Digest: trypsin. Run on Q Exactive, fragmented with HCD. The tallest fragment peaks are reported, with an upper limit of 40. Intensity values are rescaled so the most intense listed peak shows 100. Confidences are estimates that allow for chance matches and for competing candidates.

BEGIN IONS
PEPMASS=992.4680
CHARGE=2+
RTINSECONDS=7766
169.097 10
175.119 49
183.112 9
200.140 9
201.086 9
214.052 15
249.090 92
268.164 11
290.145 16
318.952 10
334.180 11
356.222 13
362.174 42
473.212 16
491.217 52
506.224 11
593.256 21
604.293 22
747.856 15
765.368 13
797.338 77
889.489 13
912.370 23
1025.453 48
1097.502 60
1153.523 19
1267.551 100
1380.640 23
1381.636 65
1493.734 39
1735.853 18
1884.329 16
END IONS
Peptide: TM(ox)LELLNQLDGFSSEDR (99%)
PTMs: oxidation on M2 | Bonds covered: 13 of 16 | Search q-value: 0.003
Fragment ions: 175.119: y1 | 249.090: b2 | 290.145: y2 | 334.180: a3 | 362.174: b3 | 473.212: b4-H2O | 491.217: b4 | 506.224: y4 | 593.256: y5 | 604.293: b5 | 797.338: y7 | 912.370: y8 | 1025.453: y9 | 1153.523: y10 | 1267.551: y11 | 1380.640: y12 | 1493.734: y13 | 1735.853: y15